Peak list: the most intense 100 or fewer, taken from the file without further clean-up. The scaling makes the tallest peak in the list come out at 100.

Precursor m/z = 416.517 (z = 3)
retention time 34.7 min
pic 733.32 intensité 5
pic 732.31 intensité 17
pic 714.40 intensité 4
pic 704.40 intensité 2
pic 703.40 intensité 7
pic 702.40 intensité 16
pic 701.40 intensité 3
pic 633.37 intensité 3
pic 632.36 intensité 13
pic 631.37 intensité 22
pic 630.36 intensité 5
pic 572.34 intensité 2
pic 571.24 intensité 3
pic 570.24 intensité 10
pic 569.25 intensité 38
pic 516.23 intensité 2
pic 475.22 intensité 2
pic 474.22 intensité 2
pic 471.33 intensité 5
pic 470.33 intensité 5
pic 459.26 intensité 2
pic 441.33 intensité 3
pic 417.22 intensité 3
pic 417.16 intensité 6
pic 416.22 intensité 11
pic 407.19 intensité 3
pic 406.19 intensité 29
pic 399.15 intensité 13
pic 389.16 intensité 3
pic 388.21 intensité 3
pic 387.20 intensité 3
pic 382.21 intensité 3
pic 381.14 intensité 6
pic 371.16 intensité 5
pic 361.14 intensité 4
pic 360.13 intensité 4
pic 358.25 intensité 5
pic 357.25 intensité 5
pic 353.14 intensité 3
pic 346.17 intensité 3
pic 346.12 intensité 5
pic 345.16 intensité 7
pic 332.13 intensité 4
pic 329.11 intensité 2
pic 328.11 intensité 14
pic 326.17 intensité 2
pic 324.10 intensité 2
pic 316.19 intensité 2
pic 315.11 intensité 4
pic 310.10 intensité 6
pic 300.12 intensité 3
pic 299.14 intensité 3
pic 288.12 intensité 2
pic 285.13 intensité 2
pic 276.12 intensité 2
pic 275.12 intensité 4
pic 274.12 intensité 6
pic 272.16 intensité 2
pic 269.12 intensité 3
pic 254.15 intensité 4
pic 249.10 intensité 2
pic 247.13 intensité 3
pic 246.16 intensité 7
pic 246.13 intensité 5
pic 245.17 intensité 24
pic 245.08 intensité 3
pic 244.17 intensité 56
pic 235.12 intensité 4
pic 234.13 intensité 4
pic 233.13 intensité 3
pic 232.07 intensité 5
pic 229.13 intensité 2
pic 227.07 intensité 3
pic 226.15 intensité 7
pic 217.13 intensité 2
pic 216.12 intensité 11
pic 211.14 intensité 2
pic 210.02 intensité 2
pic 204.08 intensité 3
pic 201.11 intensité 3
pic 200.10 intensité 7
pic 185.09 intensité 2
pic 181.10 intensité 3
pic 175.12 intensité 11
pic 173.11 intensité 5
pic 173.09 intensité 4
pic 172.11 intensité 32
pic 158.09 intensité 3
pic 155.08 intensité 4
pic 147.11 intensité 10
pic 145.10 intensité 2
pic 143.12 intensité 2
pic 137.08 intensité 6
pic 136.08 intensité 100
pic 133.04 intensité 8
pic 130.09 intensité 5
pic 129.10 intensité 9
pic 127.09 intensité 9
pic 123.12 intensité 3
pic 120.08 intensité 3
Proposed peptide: EDTAVYYC[Carbamidomethyl]AR (prob. 0.99)
Calculated mass: 1246.5288 Da; Matched intensity: 38%; Bonds covered: 7 of 9; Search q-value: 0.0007; Specificity: one end was not made by the enzyme; Stretches of unproven order: E1-D2, A4-V5
Labelled peaks: 175.12 -> y1+, 246.16 -> y2+, 406.19 -> y3+, 569.25 -> y4+, 285.13 -> y4++, 732.31 -> y5+, 245.08 -> b2+, 346.12 -> b3+, 516.23 -> b5+, 158.09 -> y1-NH3+, 229.13 -> y2-NH3+, 389.16 -> y3-NH3+, 227.07 -> b2-H2O+, 328.11 -> b3-H2O+, 399.15 -> b4-H2O+, 254.15 -> int(TAV-H2O), 272.16 -> int(TAV), 288.12 -> int(DTA), 133.04 -> imm C(cam), 136.08 -> imm Y, 137.08 -> imm Y iso1, 329.11 -> b3-H2O+ iso1, 407.19 -> y3+ iso1, 733.32 -> y5+ iso1

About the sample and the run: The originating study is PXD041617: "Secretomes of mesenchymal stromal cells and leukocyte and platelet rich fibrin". Organism: Homo sapiens. Recorded for this sample: material: L-PRF conditioned medium; extract: conditioned medium, 3 kDa ultrafiltration. The digestion used trypsin. Data were collected with HCD fragmentation on LTQ Orbitrap Elite.